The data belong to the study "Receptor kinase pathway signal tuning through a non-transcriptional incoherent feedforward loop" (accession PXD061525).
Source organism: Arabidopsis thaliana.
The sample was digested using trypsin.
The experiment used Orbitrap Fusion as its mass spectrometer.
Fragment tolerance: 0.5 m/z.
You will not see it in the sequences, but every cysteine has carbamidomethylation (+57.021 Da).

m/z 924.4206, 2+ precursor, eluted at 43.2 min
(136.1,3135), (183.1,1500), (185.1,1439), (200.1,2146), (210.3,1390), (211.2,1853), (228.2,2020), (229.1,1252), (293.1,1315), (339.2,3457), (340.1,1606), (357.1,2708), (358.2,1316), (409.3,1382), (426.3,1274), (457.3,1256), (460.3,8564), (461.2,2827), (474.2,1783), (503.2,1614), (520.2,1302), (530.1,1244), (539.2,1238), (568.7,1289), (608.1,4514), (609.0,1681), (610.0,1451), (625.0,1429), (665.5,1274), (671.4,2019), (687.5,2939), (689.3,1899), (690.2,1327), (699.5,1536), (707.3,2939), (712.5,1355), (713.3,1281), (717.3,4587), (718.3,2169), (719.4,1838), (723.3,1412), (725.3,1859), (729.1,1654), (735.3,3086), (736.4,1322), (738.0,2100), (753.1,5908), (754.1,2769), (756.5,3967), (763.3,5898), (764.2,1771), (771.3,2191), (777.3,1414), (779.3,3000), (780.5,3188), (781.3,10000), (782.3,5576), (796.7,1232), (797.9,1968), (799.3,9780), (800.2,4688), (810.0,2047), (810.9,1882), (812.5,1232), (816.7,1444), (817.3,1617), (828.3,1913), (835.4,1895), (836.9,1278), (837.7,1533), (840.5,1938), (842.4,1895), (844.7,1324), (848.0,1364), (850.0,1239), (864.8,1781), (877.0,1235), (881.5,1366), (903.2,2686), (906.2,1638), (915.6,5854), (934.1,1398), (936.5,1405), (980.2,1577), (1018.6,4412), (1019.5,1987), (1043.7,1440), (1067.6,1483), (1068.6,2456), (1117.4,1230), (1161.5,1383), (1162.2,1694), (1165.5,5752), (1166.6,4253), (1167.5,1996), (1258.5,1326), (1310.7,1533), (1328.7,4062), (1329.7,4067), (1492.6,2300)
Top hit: QVEYYFSDENLPTDK
Confidence: near certain, 99%
Chemical formula: C83H118N18O30
Explained intensity: 27%
Bond coverage: 6 of 14
Precursor neutral mass: 1846.827 Da
Residues the ladder does not order: Q1-V2, E3-Y4, S7-E9, N10-L11, P12-K15
Fragment annotation:
460.3: y4
687.5: y6
1018.6: y9
1165.5: y10
1328.7: y11
228.2: b2
520.2: b4
1161.5: b9
1310.7: y11-H2O
210.3: b2-H2O
211.2: b2-NH3
339.2: b3-H2O
503.2: b4-NH3
812.5: b6-H2O
200.1: a2
915.6: precursor-H2O++
136.1: Y immonium
461.2: y4 isotope
1019.5: y9 isotope
1166.6: y10 isotope
1329.7: y11 isotope